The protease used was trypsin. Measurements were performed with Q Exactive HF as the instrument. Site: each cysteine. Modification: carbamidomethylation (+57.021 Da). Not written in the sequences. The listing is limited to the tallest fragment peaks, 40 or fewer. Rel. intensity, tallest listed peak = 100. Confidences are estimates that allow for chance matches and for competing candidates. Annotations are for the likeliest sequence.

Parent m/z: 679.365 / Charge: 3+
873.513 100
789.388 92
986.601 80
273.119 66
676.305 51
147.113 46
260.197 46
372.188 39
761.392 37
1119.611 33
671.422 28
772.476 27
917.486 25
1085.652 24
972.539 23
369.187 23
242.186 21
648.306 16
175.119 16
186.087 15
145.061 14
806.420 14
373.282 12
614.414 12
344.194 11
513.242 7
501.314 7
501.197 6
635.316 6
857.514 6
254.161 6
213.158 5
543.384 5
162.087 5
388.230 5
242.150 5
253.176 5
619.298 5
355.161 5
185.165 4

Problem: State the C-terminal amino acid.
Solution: Lysine (K)

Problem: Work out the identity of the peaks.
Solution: 145.06 internal GS; 147.11 y1; 185.17 internal VI-CO; 186.09 internal NA; 213.16 internal VI; 242.15 internal AAV; 242.19 y2-H2O; 254.16 b2; 260.20 y2; 369.19 b3; 373.28 y3; 513.24 b5; 543.38 y5; 614.41 y6; 648.31 a6; 676.31 b6; 761.39 a7; 789.39 b7; 857.51 y8; 917.49 b8; 972.54 y9; 1119.61 y10

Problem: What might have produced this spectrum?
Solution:
* RPDGSYIKFDENAAVILK | secure

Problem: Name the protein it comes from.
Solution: Large ribosomal subunit protein uL14 (rplN, A0A147EWC1, Microbacterium testaceum), residues 71 to 88 (other genes whose proteins hold it: 1).

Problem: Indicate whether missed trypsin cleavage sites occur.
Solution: 1 skipped, after K8.

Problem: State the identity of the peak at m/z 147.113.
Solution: The annotation at m/z 147.113 is y1, which stands for the last residue (K), charge 1+.

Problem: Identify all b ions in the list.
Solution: b2, b3, b5, b6, b7 and b8.